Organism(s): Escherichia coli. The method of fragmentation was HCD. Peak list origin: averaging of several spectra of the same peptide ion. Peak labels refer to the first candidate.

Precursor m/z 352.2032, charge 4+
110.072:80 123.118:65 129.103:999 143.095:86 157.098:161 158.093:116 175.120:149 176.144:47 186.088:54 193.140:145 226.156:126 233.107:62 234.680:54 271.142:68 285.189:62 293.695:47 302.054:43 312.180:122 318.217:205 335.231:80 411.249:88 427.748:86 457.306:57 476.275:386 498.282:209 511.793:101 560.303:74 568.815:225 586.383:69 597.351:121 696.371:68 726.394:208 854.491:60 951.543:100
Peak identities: y1 at 175.12 | y2 at 312.18 | y3 at 411.25 | y4 at 498.28 | y5 at 597.35 | y6 at 726.39 | y7 at 854.49 | y7 2+ at 427.75 | y8 at 951.54 | y8 2+ at 476.28 | y9 2+ at 511.79 | y10 2+ at 568.82 | y1-NH3 at 158.09 | y10-NH3 2+ at 560.30 | internal-GV-CO at 129.10 | internal-GV at 157.10 | internal-NA at 186.09 | internal-PK at 226.16 | internal-GVN at 271.14 | Imm-H at 110.07
Suggested sequence: IGVNAPKEVSVHR
Confidence: very strong
Formula: C61H104N20O18
Share of listed intensity explained: 76%
Cleavages seen: 10 of 12
Protein match: Carbon storage regulator (csrA, P69913)
Residues the ladder does not order: I1-V3